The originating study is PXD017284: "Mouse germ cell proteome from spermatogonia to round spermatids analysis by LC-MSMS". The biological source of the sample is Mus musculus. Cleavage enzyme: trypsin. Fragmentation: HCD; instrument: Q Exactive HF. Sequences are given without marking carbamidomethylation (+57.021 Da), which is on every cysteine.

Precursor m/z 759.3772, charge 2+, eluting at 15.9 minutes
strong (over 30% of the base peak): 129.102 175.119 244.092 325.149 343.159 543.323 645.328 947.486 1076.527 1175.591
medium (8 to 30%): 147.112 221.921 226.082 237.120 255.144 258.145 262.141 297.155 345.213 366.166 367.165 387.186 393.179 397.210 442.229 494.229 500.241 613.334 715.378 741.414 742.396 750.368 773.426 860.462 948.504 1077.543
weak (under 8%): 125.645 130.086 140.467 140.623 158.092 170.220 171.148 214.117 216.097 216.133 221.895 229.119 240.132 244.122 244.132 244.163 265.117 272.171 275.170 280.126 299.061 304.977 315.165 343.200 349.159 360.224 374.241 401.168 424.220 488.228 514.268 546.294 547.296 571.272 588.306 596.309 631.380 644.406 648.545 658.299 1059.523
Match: ENVVESSKPTAGGSR
Confidence: almost certain, 99%
Modifications: none
Elemental formula: C61H104N20O25
Theoretical neutral mass: 1516.7481 Da
Order taken from the database: E1-N2, P9-S14
Identified fragments: 158.092 -> y1-NH3+, 175.119 -> y1+, 214.117 -> internal NV, 216.097 -> a2+, 216.133 -> internal SK, 226.082 -> b2-H2O+, 229.119 -> internal VE, 244.092 -> b2+, 315.165 -> a3+, 325.149 -> b3-H2O+, 343.159 -> b3+, 424.220 -> b4-H2O+, 442.229 -> b4+, 571.272 -> b5+, 588.306 -> y12++, 645.328 -> y7+, 658.299 -> b6+, 750.368 -> precursor-H2O++, 773.426 -> y8+, 860.462 -> y9+, 947.486 -> y10+, 1076.527 -> y11+, 1175.591 -> y12+